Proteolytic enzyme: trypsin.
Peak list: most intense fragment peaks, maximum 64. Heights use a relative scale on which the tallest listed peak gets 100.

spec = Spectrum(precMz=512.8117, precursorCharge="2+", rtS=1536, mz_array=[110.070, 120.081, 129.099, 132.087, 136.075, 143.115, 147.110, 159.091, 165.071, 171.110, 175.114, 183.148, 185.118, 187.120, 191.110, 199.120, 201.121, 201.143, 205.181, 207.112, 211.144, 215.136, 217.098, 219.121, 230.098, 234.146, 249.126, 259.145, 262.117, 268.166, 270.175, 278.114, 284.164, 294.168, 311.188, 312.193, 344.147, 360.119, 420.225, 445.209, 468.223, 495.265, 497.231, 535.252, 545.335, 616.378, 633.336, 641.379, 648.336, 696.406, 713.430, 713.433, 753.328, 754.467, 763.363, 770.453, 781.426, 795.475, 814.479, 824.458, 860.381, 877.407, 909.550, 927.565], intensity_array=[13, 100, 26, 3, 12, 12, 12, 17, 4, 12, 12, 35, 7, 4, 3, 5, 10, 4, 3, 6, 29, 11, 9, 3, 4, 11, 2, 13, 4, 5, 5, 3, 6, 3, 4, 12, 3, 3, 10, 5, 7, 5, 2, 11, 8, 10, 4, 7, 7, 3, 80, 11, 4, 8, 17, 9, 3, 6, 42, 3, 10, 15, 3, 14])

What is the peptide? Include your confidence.
- PLTPASGLIR, firm, 99%

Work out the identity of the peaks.
a2 at 183.148, b2 at 211.144, b3 at 312.193, y5 at 545.335, y6 at 616.378, y7-17 at 696.406, y7 at 713.430, y8 at 814.479, y9-18 at 909.550, y9 at 927.565

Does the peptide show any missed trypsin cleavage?
Missed sites: 0.

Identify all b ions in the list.
b2 and b3.

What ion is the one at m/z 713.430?
m/z: 713.430 | Ion: y7 | Description: the last 7 residues (PASGLIR), charge 1+

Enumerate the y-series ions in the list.
y5, y6, y7, y8 and y9.